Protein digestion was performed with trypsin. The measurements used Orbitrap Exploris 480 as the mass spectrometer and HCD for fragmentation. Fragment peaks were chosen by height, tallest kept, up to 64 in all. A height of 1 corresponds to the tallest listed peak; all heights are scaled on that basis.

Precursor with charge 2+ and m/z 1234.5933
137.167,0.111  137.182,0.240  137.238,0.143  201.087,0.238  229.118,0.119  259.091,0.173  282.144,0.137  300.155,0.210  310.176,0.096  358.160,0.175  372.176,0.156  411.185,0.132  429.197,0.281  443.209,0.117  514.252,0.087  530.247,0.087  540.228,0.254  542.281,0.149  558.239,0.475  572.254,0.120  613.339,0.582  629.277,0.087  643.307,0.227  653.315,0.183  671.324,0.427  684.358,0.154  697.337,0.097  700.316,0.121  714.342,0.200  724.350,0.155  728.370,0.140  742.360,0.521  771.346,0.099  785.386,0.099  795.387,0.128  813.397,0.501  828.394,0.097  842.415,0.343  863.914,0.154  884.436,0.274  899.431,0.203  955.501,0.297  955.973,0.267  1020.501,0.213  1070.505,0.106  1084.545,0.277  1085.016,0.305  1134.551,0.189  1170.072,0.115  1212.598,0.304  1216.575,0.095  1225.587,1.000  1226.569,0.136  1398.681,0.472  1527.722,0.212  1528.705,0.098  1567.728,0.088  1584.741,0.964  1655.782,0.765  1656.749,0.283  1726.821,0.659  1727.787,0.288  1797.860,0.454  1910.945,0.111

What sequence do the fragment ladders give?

Taking the precursor at m/z 1234.5933 with its charge of 2+, we get a neutral mass of 2467.172 Da.

Take water plus a proton (19.018) as the start and read the y series from the C-terminus:
y2 310.176: +291.158 = a gap, perhaps K + Y
y(n) 728.370: +418.194 = unidentified residues
y(n) 842.415: +114.045 = N
y(n) 955.501: +113.086 = L/I
y(n) 1084.545: +129.044 = E
y(n) 1212.598: +128.053 = Q
y(n) 1398.681: +186.083 = W
y(n) 1527.722: +129.041 = E
y(n) 1584.741: +57.019 = G
y(n) 1655.782: +71.041 = A
y(n) 1726.821: +71.039 = A
y(n) 1797.860: +71.039 = A
y(n) 1910.945: +113.085 = L/I
Step from the final y ion to the whole peptide (MH+): 557.23 = unidentified residues

With a proton (1.007) as the starting point, the b ladder from the N-terminus reads:
b2 201.087: +200.080 = a gap, perhaps A + E, or C + P
b3 300.155: +99.068 = V
b4 429.197: +129.042 = E
b5 558.239: +129.042 = E
b6 671.324: +113.085 = L/I
b7 742.360: +71.036 = A
b8 813.397: +71.037 = A
b9 884.436: +71.039 = A
b(n) 1070.505: +186.069 = a gap, perhaps W, or A + D, or E + G

From these steps alone: [gap 200.080]VEELAAAGEWQELN[gap 418.194][gap 291.158]. Any L could be I.

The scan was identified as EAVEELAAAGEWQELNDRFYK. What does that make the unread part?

200.080 Da is EA, whose residues add up to 200.080.
418.194 Da is DRF, whose residues add up to 418.196.
291.158 Da is YK, whose residues add up to 291.158.
Whole peptide: calculated 2467.166 Da, measured 2467.172.

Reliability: 99%
Peak identities:
m/z 201.087: b2
m/z 229.118: VE internal
m/z 259.091: EE internal
m/z 282.144: b3-H2O
m/z 300.155: b3
m/z 310.176: y2
m/z 358.160: VEE internal
m/z 372.176: EEL internal
m/z 411.185: b4-H2O
m/z 429.197: b4
m/z 530.247: a5
m/z 540.228: b5-H2O
m/z 558.239: b5
m/z 653.315: b6-H2O
m/z 671.324: b6
m/z 724.350: b7-H2O
m/z 728.370: y5
m/z 742.360: b7
m/z 795.387: b8-H2O
m/z 813.397: b8
m/z 828.394: y13^2
m/z 842.415: y6
m/z 863.914: y14^2
m/z 884.436: b9
m/z 899.431: y15^2
m/z 955.501: y7
m/z 955.973: y16^2
m/z 1020.501: y17^2
m/z 1070.505: b11
m/z 1084.545: y8
m/z 1085.016: y18^2
m/z 1134.551: y19^2
m/z 1170.072: y20^2
m/z 1212.598: y9
m/z 1225.587: precursor-H2O^2
m/z 1398.681: y10
m/z 1527.722: y11
m/z 1567.728: y12-NH3
m/z 1584.741: y12
m/z 1655.782: y13
m/z 1726.821: y14
m/z 1797.860: y15
m/z 1910.945: y16